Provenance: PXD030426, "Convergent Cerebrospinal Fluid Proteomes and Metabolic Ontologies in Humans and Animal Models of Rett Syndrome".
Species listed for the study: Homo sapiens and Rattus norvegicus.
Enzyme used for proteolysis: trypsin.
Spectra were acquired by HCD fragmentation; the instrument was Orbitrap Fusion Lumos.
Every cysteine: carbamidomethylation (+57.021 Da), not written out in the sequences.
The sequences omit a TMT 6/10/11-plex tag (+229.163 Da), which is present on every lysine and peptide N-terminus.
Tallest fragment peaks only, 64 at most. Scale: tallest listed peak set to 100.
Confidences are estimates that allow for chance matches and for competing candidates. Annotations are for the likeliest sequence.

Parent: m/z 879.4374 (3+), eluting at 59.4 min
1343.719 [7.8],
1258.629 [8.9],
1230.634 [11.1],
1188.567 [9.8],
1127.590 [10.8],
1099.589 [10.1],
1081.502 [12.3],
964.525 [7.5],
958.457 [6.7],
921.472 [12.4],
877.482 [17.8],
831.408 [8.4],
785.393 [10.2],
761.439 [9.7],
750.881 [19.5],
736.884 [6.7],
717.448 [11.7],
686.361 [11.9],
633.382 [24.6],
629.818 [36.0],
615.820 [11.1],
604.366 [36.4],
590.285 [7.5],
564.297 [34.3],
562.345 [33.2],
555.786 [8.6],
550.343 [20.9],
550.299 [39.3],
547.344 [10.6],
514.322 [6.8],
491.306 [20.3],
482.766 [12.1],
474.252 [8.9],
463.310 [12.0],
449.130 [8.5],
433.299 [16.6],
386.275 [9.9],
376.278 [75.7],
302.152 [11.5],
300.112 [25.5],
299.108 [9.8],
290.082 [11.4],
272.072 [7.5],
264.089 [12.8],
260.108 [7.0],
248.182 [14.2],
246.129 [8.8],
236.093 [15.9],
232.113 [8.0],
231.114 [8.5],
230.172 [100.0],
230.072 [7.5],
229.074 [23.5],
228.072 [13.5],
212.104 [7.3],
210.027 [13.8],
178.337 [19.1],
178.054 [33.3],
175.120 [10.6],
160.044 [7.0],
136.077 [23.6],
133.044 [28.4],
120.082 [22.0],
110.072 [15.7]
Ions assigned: 376.278 y1 +K | 433.299 y2 +G | 547.344 y3 +N | 604.366 y4 +G | 717.448 y5 +L | 877.482 y6 +C | 386.275 b1 +R | 964.525 b7 | 482.766 b7^2+ | 1127.590 b8 +Y | 564.297 b8^2+ | 1258.629 b9 +M | 629.818 b9^2+ | 686.361 b10^2+ +L | 750.881 b11^2+ +E | 474.252 b7-NH3^2+ | 555.786 b8-NH3^2+ | 1099.589 a8 | 1230.634 a9 | 110.072 Imm-H | 133.044 Imm-C(cam) | 136.077 Imm-Y | 230.172 whole tag
Ranking:
1. RPHETGGYMLECVCLGNGK - very likely, 90%
Calculated mass: 2635.3075 Da
Error: -6.5 ppm
Intensity explained: 48%
Taxon: Homo sapiens
Observed mass: 2635.290 Da
Order not shown by the fragments: P2-G7, C12-V13